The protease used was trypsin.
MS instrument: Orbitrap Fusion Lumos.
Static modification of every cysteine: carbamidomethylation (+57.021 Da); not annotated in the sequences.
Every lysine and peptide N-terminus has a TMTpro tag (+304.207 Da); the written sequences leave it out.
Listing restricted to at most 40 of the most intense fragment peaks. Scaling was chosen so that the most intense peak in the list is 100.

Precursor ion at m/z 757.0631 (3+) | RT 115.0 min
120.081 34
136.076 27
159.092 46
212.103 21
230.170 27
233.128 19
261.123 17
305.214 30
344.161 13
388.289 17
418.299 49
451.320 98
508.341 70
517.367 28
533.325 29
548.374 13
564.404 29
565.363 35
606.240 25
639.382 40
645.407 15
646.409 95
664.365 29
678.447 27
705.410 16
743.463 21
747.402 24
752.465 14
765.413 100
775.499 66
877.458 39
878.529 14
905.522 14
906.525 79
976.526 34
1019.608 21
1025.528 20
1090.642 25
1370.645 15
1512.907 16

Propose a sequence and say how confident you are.
LDMTPYTEDFLMGK
Reliability: 99%
Lower-ranked matches: -

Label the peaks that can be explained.
mz,ion
765.41,b4
451.32,y1
508.34,y2
418.30,b1
639.38,y3
120.08,Imm-F
305.21,tag ion
533.33,b2
664.37,b3
136.08,Imm-Y
606.24,PYTED internal
747.40,b4-18
1025.53,b6
233.13,PY-28 internal
261.12,PY internal
1370.65,b9
752.47,y4
Probable second peptide in the scan: IVEPYIAWGYPNLK, 3+, precursor 757.77. Ions: b2 517.37, y2 564.40, b3 646.41, y3 678.45, b4 743.46, y4 775.50, b5 906.53, b6 1019.61, b7 1090.64